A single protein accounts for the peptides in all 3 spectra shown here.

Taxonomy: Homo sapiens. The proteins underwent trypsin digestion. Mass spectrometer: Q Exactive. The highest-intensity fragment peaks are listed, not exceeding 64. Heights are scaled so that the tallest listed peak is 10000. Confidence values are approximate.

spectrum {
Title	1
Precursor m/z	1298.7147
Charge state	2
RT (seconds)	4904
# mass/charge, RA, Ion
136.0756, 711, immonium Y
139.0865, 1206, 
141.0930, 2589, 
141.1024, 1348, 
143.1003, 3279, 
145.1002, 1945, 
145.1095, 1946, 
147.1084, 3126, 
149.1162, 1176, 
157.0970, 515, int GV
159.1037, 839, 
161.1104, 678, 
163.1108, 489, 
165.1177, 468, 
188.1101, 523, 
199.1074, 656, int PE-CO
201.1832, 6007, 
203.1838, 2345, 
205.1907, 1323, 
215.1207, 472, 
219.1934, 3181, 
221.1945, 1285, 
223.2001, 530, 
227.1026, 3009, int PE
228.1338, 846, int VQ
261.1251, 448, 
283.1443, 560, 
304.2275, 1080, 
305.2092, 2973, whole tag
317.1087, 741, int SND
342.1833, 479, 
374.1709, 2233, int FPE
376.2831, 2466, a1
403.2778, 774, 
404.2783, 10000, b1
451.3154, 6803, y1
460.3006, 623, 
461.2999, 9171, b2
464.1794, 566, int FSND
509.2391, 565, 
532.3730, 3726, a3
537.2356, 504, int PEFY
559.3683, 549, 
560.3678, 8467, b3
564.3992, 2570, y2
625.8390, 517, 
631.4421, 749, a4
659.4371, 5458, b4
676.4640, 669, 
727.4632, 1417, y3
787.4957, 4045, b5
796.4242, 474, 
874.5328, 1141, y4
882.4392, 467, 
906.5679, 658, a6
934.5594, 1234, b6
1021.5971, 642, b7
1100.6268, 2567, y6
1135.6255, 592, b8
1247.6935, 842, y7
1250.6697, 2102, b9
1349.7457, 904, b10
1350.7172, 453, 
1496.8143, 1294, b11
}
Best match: [iTRAQ8plex]-VGVVQFSNDVFPEFYLK[iTRAQ8plex] [99%]

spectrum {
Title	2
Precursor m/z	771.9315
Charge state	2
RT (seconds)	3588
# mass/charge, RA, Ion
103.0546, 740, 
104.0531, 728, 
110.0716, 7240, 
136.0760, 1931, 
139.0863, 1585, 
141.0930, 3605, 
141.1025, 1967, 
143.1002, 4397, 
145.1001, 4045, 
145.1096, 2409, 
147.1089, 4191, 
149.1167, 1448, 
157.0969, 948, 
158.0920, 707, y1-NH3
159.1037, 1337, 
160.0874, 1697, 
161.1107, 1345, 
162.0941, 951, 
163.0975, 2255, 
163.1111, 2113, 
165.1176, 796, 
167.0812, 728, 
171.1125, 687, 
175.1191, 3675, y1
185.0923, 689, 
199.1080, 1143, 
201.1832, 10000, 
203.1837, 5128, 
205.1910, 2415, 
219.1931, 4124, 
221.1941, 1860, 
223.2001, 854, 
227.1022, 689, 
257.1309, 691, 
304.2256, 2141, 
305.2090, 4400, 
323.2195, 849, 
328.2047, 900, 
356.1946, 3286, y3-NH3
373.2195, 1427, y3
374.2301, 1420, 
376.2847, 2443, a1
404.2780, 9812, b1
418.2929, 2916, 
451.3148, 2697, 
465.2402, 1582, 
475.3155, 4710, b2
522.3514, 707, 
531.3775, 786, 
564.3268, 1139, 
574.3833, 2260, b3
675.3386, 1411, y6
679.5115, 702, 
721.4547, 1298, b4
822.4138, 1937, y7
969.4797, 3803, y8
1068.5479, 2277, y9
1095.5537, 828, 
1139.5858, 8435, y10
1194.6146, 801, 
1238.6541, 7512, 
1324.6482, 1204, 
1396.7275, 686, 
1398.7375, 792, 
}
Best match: [iTRAQ8plex]-VAVFFSNTPTR [99%]

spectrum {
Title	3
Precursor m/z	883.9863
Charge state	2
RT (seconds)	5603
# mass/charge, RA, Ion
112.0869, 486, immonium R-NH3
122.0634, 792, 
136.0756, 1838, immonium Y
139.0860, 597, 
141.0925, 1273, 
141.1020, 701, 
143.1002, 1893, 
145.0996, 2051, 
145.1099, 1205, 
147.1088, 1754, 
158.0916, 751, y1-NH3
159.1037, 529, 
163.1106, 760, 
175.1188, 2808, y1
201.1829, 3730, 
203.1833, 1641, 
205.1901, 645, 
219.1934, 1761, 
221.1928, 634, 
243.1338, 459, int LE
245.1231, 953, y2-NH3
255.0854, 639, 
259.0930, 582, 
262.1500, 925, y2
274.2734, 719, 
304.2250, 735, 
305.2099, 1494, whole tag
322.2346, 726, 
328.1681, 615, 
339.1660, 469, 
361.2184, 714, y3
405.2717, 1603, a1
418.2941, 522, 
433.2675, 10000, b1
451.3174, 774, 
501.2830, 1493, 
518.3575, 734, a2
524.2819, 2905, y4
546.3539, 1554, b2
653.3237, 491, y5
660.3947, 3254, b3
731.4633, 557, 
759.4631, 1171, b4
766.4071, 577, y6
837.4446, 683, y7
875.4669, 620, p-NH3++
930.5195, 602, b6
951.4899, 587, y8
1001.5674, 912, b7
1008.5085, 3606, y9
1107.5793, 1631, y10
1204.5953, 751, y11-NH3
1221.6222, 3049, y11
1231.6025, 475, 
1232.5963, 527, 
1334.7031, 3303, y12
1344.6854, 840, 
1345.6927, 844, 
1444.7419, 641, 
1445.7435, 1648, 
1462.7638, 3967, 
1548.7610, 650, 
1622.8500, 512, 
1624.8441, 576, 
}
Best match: [iTRAQ8plex]-QINVGNALEYVSR [99%]

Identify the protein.
Collagen alpha-3(VI) chain (COL6A3, P12111).